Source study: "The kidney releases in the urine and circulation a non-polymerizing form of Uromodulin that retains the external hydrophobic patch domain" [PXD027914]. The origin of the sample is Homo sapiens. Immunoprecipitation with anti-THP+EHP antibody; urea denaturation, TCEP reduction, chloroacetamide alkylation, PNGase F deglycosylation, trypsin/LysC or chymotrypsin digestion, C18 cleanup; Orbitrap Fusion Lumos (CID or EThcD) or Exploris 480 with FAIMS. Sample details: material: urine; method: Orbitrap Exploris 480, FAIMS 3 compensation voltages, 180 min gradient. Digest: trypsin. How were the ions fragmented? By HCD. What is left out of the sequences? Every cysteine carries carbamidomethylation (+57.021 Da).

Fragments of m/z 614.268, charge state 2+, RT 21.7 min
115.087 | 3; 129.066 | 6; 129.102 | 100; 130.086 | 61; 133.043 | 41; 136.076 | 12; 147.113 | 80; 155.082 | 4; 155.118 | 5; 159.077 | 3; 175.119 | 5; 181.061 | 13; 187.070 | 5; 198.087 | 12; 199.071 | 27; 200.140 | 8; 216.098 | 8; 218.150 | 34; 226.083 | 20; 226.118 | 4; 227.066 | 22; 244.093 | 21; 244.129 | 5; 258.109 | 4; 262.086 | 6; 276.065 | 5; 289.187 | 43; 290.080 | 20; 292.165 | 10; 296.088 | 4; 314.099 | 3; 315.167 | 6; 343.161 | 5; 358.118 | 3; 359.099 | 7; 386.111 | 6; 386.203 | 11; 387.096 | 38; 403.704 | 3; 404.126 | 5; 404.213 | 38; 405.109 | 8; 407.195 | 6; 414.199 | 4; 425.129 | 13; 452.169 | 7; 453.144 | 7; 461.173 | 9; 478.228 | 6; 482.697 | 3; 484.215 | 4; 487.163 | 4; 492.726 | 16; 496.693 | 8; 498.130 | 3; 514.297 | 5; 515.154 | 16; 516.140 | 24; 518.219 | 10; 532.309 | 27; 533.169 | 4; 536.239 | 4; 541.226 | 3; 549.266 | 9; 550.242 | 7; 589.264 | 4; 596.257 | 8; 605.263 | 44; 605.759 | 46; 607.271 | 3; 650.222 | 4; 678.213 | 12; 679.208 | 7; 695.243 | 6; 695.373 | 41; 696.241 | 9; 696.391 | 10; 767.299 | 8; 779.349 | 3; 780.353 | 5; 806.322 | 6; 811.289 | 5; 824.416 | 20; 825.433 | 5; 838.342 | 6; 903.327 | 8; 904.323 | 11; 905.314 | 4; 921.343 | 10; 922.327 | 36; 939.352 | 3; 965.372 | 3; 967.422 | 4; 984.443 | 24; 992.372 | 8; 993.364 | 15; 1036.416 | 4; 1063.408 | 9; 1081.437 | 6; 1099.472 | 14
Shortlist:
1. QDCEYKDAAK: confident, 99%
PTMs: only the fixed ones
Molecular formula: C50H78N14O20S
Calculated monoisotopic mass: 1226.5238 Da
Share of listed intensity explained: 81%
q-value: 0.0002
Neutral mass: 1226.521 Da
Peptide ends: one end was not made by the enzyme
Order not shown by the fragments: none
Assigned peaks: 129.102 y1-H2O | 130.086 y1-NH3 | 133.043 imm. C(cam) | 136.076 imm. Y | 147.113 y1 | 159.077 internal-DA-CO | 187.070 internal-DA | 200.140 y2-H2O | 216.098 a2 | 218.150 y2 | 226.083 b2-H2O | 227.066 b2-NH3 | 244.093 b2 | 244.129 internal-KD | 258.109 internal-DAA | 262.086 internal-CE-CO | 276.065 internal-DC | 289.187 y3 | 290.080 internal-CE | 292.165 internal-YK | 315.167 internal-KDA | 386.111 b3-H2O | 386.203 y4-H2O | 387.096 b3-NH3 | 403.704 y7-H2O++ | 404.126 b3 | 404.213 y4 | 405.109 internal-DCE | 407.195 internal-YKD | 453.144 internal-CEY | 461.173 b7-H2O++ | 478.228 internal-YKDA | 484.215 y8-NH3++ | 492.726 y8++ | 496.693 b8-H2O++ | 514.297 y5-H2O | 515.154 b4-H2O | 516.140 b4-NH3 | 532.309 y5 | 533.169 b4 | 536.239 internal-EYKD | 541.226 b9++ | 550.242 y9++ | 605.263 p-H2O++ | 605.759 p-NH3++ | 678.213 b5-H2O | 679.208 b5-NH3 | 695.373 y6 | 696.241 b5 | 806.322 b6-H2O | 824.416 y7 | 921.343 b7-H2O | 922.327 b7-NH3 | 939.352 b7 | 967.422 y8-NH3 | 984.443 y8 | 992.372 b8-H2O | 993.364 b8-NH3 | 1063.408 b9-H2O | 1081.437 b9 | 1099.472 y9